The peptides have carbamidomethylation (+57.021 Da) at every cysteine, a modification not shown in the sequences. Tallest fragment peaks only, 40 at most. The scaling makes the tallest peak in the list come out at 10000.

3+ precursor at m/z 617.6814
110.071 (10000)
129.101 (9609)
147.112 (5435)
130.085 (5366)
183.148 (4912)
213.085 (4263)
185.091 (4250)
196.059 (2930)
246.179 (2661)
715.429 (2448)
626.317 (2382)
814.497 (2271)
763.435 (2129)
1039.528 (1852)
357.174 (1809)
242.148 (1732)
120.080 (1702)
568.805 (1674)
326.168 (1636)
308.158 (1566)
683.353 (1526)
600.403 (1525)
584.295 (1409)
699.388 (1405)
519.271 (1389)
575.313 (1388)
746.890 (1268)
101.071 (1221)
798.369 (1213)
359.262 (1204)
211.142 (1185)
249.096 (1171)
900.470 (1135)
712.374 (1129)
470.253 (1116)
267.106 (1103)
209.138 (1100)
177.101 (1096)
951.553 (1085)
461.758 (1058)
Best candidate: DPIKGFLEHVDLQLVK
Confidence in the match: secure, 99%
Modifications: none | Calculated monoisotopic mass: 1850.0302 Da | From protein: Large ribosomal subunit protein bL25 (rplY, Q9K3T9) | Position in protein: 80-95 | Residues the ladder does not order: D1-P2, G5-E8, L12-Q13
Annotated peaks:
  147.112 y(1)
  246.179 y(2)
  359.262 y(3)
  600.403 y(5)
  715.429 y(6)
  814.497 y(7)
  951.553 y(8)
  699.388 y(12)++
  763.435 y(13)++
  213.085 b(2)
  326.168 b(3)
  900.470 b(8)
  519.271 b(9)++
  568.805 b(10)++
  626.317 b(11)++
  746.890 b(13)++
  129.101 y(1)-H2O
  130.085 y(1)-NH3
  308.158 b(3)-H2O
  185.091 a(2)
  183.148 int PI-CO
  211.142 int PI
  242.148 int LQ
  249.096 int EH-H2O
  267.106 int EH
  357.174 int DLQ
  101.071 Q immonium
  110.071 H immonium
  120.080 F immonium

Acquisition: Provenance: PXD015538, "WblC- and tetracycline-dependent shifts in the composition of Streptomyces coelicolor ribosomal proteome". Source organism: Streptomyces coelicolor A3(2). Sample conditions: strain: A3(2); material: 70S ribosome fraction; genotype: wblC deletion mutant; treatment: tetracycline; dose: 0.25 µg/ml; time: 2 h. Cleaved with trypsin. Instrument: Q Exactive; fragmentation: HCD.